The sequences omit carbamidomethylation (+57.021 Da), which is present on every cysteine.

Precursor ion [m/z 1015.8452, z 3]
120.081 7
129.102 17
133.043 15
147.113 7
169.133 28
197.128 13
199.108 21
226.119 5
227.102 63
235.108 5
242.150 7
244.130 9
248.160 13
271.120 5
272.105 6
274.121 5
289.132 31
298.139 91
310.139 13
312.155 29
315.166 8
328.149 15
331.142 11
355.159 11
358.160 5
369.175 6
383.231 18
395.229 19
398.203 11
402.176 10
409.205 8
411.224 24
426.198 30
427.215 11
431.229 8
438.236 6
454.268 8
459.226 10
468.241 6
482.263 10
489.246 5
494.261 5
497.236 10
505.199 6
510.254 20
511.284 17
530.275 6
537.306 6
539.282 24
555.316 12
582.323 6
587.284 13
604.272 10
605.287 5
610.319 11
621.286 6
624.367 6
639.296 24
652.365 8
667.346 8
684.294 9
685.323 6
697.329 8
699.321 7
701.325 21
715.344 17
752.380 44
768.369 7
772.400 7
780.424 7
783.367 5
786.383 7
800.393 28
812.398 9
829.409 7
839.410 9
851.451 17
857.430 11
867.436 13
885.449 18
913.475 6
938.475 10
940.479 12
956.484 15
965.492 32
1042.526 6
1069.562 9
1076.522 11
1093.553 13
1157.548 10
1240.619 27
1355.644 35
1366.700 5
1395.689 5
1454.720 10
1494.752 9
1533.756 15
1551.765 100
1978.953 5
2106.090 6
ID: GAPEAIAGLCKPETVPVDFQNVLEDFTK, 0.99
Modifications: only the fixed ones | Calculated monoisotopic mass: 3044.5165 Da | Error: -0.9 ppm | Stretches of unproven order: G1-P3, K11-T14
Identified fragments: 147.113 (y1); 248.160 (y2); 395.229 (y3); 510.254 (y4); 639.296 (y5); 752.380 (y6); 851.451 (y7); 965.492 (y8); 1093.553 (y9); 1240.619 (y10); 1355.644 (y11); 1454.720 (y12); 1551.765 (y13); 2106.090 (y18); 226.119 (b3); 355.159 (b4); 426.198 (b5); 539.282 (b6); 610.319 (b7); 667.346 (b8); 780.424 (b9); 1395.689 (b14); 1494.752 (b15); 129.102 (y1-H2O); 621.286 (y5-H2O); 1076.522 (y9-NH3); 1533.756 (y13-H2O); 867.436 (y15-H2O++); 398.203 (a5); 511.284 (a6); 582.323 (a7); 242.150 (IAG internal); 298.139 (APE internal); 310.139 (PET-H2O internal); 312.155 (PVD internal); 328.149 (PET internal); 331.142 (GLC internal); 358.160 (LED internal); 369.175 (APEA internal); 411.224 (PEAI internal); 427.215 (PETV internal); 459.226 (PVDF internal); 482.263 (PEAIA internal); 489.246 (FQNV internal); 587.284 (PVDFQ internal); 701.325 (PVDFQN internal); 120.081 (imm F); 133.043 (imm C(cam))

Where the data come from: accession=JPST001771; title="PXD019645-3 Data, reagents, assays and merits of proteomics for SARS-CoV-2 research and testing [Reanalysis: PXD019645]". The sample: material: cells. The protease here was trypsin. Data acquired on Orbitrap Fusion Lumos.